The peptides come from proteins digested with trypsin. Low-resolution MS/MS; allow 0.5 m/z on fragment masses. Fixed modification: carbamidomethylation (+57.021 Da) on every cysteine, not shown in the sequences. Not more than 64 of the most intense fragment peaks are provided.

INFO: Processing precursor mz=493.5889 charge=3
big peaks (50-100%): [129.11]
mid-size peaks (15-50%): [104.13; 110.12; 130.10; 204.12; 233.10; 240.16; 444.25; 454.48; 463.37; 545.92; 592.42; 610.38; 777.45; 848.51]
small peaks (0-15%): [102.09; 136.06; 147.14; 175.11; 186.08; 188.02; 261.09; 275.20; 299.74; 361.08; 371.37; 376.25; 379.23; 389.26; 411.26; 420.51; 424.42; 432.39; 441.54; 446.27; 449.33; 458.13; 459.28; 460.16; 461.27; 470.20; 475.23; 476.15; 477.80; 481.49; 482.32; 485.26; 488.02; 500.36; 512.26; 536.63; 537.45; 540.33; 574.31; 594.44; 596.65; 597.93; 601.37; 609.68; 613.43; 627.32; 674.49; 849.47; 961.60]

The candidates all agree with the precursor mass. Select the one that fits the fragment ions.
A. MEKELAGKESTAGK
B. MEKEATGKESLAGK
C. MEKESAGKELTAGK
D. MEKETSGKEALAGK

A, MEKELAGKESTAGK.

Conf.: 0.99
Assignments: M immonium = 104.13 | y1-H2O = 129.11 | y1 = 147.14 | y2 = 204.12 | a2 = 233.10 | b2 = 261.09 | y3 = 275.20 | y4 = 376.25 | b3 or y8²⁺ = 389.26 | y5-NH3 = 446.27 | y5 = 463.37 | y10²⁺ = 481.49 | y11²⁺ = 545.92 | y6-H2O = 574.31 | y6 = 592.42 | y13²⁺ = 674.49 | y8 = 777.45 | y9 = 848.51 | y9 isotope = 849.47 | y10 = 961.60